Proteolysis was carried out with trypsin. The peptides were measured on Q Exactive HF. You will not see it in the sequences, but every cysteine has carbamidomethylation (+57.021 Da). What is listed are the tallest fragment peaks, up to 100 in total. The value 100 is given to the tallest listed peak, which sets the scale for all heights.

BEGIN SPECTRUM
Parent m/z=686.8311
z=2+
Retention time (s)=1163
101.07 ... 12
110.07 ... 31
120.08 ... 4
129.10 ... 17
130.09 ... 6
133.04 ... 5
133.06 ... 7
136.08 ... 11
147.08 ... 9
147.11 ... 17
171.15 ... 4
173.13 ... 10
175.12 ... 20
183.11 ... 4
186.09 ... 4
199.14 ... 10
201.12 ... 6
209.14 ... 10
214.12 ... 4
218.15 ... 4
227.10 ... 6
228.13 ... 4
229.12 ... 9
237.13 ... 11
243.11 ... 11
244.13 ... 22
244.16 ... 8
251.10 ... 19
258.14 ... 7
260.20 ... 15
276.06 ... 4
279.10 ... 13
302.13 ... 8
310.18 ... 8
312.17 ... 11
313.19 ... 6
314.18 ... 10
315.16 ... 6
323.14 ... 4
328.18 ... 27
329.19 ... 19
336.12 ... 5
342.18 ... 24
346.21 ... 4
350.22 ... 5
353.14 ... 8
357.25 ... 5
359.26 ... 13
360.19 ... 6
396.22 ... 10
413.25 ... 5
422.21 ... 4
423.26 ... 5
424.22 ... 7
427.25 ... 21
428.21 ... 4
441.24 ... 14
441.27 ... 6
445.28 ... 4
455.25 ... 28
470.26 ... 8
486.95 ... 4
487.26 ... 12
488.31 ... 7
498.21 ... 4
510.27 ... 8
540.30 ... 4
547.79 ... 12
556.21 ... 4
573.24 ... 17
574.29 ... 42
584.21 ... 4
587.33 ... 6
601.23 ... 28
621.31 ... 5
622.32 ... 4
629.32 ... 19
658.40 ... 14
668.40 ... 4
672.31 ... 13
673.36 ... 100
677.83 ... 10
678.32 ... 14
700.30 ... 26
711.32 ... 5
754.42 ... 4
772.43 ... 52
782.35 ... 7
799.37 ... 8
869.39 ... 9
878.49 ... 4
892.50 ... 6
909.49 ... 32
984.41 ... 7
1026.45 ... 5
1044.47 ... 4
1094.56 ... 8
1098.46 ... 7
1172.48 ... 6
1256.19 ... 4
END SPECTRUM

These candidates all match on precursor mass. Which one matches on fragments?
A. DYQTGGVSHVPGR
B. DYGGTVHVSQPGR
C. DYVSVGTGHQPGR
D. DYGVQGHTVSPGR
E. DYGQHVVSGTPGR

Pick E, DYGQHVVSGTPGR. Ion types: b and y; matched: 7 for A, 8 for B, 7 for C, 8 for D and 17 for E.

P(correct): 99%
Assigned peaks: y7+ = 673.36; y8+ = 772.43; y6+ = 574.29; y9+ = 909.49; immonium H = 110.07; y9++ = 455.25; b5+ = 601.23; b6+ = 700.30; int. VSG = 244.13; y1+ = 175.12; a2+ = 251.10; y3+ = 329.19; y12++ = 629.32; a5+ = 573.24; precursor-NH3++ = 678.32; b2+ = 279.10; a6+ = 672.31; y5+ = 487.26; y11++ = 547.79; immonium Q = 101.07; immonium Y = 136.08; int. HV = 237.13; y3-NH3+ = 312.17; int. VV = 199.14; int. HV-CO = 209.14; b7+ = 799.37; y10-H2O++ = 510.27; y11+ = 1094.56; b3+ = 336.12; b10-H2O+ = 1026.45; int. GQ = 186.09; int. GQHV = 422.21; int. GQH = 323.14; b5-NH3+ = 584.21; b10+ = 1044.47; int. VV-CO = 171.15; y8-H2O+ = 754.42